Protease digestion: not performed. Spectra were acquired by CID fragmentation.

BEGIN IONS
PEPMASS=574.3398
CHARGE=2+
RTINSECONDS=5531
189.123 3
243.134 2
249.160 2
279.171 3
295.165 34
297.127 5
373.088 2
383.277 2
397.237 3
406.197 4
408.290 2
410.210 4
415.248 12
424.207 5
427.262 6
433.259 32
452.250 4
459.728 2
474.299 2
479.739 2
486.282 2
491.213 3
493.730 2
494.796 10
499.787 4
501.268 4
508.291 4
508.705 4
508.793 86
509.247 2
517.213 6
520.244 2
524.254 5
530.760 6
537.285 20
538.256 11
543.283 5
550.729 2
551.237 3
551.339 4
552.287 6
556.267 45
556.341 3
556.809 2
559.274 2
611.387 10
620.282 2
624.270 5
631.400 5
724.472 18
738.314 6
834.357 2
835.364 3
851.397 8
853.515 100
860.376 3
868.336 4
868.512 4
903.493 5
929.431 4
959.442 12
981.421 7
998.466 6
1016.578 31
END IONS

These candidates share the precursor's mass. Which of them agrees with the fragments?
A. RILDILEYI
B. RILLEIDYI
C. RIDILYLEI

RILDILEYI, listed as A. For the b and y ions, the match counts are 9 for A, 6 for B and 4 for C.

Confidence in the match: 99%
Interpreted peaks: 243.134 int(LE), 295.165 y2, 383.277 b3, 406.197 y3-H2O, 424.207 y3, 427.262 b7^2, 499.787 b8-H2O^2, 508.793 b8^2, 611.387 b5, 724.472 b6, 853.515 b7, 1016.578 b8